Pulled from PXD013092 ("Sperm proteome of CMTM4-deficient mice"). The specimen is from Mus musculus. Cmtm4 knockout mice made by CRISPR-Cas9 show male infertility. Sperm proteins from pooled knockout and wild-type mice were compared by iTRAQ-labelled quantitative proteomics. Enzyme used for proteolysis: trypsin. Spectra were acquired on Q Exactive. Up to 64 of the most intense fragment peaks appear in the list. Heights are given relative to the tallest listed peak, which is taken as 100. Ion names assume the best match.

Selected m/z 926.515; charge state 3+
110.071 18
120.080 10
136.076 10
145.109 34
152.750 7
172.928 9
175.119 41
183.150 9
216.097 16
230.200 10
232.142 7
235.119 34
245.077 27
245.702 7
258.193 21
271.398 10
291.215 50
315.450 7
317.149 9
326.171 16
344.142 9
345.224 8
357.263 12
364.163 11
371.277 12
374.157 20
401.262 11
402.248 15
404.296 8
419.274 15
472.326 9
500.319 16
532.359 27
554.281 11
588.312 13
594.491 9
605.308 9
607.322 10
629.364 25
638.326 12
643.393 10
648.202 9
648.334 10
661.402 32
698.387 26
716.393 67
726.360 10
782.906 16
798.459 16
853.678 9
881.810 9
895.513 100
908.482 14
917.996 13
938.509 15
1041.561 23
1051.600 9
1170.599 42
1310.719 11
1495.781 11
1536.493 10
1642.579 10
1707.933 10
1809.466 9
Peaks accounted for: y1+ (291.215); y2+ (419.274); y3+ (532.359); y4+ (661.402); y5+ (798.459); y6+ (895.513); y10+ (1310.719); b1+ (258.193); b2+ (371.277); b3+ (500.319); b4+ (629.364); b5+ (716.393); b8+ (1041.561); b9+ (1170.599); y2-H2O+ (401.262); y2-NH3+ (402.248); y4-H2O+ (643.393); y15-NH3++ (917.996); b5-H2O+ (698.387); a1+ (230.200); a3+ (472.326); internal-TN (216.097); internal-PH (235.119); internal-DE (245.077); internal-PID (326.171); internal-PHE (364.163); internal-PIDEV (554.281); internal-PHELQ (605.308); imm(H) (110.071); intact tag (145.109)
Putative peptide: (+144.10)-LIEESPIDEVVVTNTVPHELQK(+144.10)
Probability: 99%
PTMs: an iTRAQ 4-plex tag on the N-terminus and an iTRAQ 4-plex tag on K22
Molecular formula: C118[13C]6H205N29[15N]2O40
Bonds covered: 14 of 21
Source protein: Phosphoribosyl pyrophosphate synthase-associated protein 1 (Prpsap1, Q9D0M1)
Residues: 296-317
Species: Mus musculus
Precursor neutral mass: 2776.523 Da